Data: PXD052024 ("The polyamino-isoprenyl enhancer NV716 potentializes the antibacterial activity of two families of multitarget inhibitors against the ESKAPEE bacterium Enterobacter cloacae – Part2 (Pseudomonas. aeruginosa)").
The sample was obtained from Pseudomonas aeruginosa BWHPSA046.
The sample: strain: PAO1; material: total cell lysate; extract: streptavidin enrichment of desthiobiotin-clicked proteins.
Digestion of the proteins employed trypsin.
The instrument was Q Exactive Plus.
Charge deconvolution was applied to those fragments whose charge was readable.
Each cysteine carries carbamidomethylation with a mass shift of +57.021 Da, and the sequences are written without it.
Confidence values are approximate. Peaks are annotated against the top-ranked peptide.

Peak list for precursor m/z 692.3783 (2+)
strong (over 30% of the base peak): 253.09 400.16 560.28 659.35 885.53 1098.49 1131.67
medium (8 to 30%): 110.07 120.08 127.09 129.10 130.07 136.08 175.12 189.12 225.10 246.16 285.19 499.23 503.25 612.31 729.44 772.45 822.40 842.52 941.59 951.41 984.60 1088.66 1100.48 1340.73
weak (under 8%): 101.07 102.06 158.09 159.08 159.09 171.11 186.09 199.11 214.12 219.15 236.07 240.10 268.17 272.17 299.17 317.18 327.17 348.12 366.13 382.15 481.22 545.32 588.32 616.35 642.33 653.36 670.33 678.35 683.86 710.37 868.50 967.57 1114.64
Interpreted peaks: 175.12: y1; 588.32: y4; 659.35: y5; 772.45: y6; 885.53: y7; 984.60: y8; 1131.67: y9; 253.09: b2; 400.16: b3; 499.23: b4; 612.31: b5; 158.09: y1-NH3; 642.33: y5-NH3; 868.50: y7-NH3; 967.57: y8-NH3; 1114.64: y9-NH3; 382.15: b3-H2O; 481.22: b4-H2O; 225.10: a2; 683.86: precursor-NH3++; 101.07: Imm-Q; 110.07: Imm-H; 120.08: Imm-F
Likeliest peptide: DHFVLLAK(carb)NQR
P(correct): 85%
Lower-ranked matches: none found
Modifications: carbamylation on K8; Chemical formula: C61H98N20O17; Calculated monoisotopic mass: 1382.7419 Da; Explained intensity: 48%; Neutral mass: 1382.742 Da